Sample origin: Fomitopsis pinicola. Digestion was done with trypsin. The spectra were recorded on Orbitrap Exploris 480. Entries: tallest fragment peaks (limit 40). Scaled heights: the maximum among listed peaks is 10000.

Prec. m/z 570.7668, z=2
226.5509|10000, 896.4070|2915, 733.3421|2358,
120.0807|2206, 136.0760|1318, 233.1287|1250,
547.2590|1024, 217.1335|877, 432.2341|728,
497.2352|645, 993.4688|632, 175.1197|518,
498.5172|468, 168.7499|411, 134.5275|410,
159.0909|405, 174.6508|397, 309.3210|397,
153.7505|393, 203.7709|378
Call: FPYWDWAR (almost certain, 99%)
PTMs: none; Elemental formula: C58H69N13O12; Precursor mass error: +0.2 ppm; Share of listed intensity explained: 49%; Backbone bonds with an ion: 6 of 7; Precursor neutral mass: 1139.519 Da; Stretches of unproven order: W6-A7
Matched peaks: y(6) (896.4070), y(5) (733.3421), F immonium (120.0807), Y immonium (136.0760), y(4) (547.2590), a(2) (217.1335), y(3) (432.2341), y(7)²⁺ (497.2352), y(7) (993.4688), y(1) (175.1197), W immonium (159.0909)